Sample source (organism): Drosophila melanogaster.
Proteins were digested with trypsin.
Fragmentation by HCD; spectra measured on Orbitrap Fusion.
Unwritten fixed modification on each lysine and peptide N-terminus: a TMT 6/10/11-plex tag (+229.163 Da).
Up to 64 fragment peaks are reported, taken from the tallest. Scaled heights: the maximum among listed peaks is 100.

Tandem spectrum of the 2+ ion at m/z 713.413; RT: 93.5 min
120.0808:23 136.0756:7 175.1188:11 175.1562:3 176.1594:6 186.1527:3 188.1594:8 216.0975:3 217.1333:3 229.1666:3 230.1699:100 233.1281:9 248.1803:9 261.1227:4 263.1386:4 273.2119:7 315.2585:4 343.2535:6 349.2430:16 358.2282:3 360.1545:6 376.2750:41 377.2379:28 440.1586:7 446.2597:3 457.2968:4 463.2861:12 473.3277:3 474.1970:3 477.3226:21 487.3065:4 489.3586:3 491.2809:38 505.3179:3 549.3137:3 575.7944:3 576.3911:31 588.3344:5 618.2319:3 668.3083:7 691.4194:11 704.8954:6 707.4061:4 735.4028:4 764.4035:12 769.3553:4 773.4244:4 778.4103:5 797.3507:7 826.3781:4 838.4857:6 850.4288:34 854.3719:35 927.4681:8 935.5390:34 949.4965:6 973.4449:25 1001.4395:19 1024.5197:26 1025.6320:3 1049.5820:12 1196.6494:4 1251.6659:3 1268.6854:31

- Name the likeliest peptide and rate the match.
  1) FNPFDVTK: 0.99

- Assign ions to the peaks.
  230.1699 cleaved tag; 376.2750 y1; 491.2809 b2; 850.4288 b5; 935.5390 y6; 576.3911 y3; 377.2379 b1; 120.0808 imm(F); 477.3226 y2; 349.2430 a1; 1049.5820 y7; 463.2861 a2; 691.4194 y4; 360.1545 internal PFD; 838.4857 y5; 949.4965 b6; 704.8954 precursor-NH3 2+; 588.3344 b3; 735.4028 b4; 707.4061 a4; 474.1970 internal NPFD

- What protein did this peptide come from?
  CG9314 protein (CG9314, A0AMY5), residues 292 to 299; it is shared, with other genes numbering 1.

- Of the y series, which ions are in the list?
  y1, y2, y3, y4, y5, y6 and y7.

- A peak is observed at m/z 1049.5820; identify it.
  m/z 1049.5820 = y7; the last 7 residues (NPFDVTK), charge 1+.